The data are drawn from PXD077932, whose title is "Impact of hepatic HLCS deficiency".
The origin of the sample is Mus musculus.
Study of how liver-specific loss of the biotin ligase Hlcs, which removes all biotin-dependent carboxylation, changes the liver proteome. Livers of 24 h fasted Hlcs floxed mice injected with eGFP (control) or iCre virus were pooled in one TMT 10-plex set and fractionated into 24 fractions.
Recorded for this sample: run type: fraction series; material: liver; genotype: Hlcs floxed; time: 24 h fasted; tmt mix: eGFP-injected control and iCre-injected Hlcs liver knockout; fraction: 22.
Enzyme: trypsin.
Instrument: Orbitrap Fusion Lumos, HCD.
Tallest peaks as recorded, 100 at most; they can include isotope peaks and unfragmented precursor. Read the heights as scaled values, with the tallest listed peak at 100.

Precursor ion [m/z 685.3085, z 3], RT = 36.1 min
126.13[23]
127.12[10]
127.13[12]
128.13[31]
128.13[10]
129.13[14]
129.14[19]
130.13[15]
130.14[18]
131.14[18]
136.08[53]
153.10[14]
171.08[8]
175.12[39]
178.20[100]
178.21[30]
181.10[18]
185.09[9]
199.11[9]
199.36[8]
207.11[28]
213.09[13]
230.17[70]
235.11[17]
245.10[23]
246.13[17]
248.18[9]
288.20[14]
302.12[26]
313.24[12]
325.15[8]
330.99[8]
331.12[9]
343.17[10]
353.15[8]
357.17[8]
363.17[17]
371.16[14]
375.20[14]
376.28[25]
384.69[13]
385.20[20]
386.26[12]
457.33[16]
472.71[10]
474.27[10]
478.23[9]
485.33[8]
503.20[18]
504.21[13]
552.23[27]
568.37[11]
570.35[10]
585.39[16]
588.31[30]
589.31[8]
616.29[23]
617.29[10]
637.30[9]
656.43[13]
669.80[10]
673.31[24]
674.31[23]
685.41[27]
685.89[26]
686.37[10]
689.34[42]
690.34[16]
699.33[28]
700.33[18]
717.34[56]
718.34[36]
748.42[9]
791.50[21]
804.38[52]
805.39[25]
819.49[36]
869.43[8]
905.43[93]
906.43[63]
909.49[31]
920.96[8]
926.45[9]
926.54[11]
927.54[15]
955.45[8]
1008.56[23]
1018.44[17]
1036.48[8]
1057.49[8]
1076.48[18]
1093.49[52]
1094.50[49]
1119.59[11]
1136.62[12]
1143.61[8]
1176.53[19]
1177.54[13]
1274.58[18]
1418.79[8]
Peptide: ARDC[Carbamidomethyl]LTPM[Oxidation]GMTSENVAER
Estimated confidence: 0.95
Lower-ranked matches: ARDC[Carbamidomethyl]LTP[Oxidation]MGMTSENVAER 0.05
The peaks do not settle the modification site.
Mods: carbamidomethylation on C4 and oxidation on M8
Molecular formula: C80H136N26O31S3
Theoretical neutral mass: 2052.9027 Da
Precursor error: +0.5 ppm
Cleavages seen: 12 of 17
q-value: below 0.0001
Taxon: Mus musculus
Residues the ladder does not order: A1-D3, P7-M8, S12-E13, A16-E17
Explained peaks for the first candidate: 905.43 -> y8 | 906.43 -> y8 13C | 717.34 -> b6 | 1093.49 -> y10 | 804.38 -> y7 | 1094.50 -> y10 13C | 689.34 -> a6 | 175.12 -> y1 | 718.34 -> b6 13C | 128.13 -> reporter ion | 588.31 -> y5 | 699.33 -> b6-H2O | 302.12 -> int PM[Oxidation]G | 805.39 -> y7 13C | 616.29 -> b5 | 126.13 -> reporter ion | 1176.53 -> y11-CH4SO | 129.14 -> reporter ion | 131.14 -> reporter ion | 130.14 -> reporter ion | 503.20 -> b4 | 700.33 -> b6-H2O 13C | 1018.44 -> b9 | 690.34 -> a6 13C | 130.13 -> reporter ion | 129.13 -> reporter ion | 375.20 -> y3 | 1177.54 -> y11-CH4SO 13C | 127.13 -> reporter ion | 128.13 -> reporter ion | 617.29 -> b5 13C | 343.17 -> b3 | 127.12 -> reporter ion | 474.27 -> y4 | 331.12 -> int SEN | 589.31 -> y5 13C | 1036.48 -> y9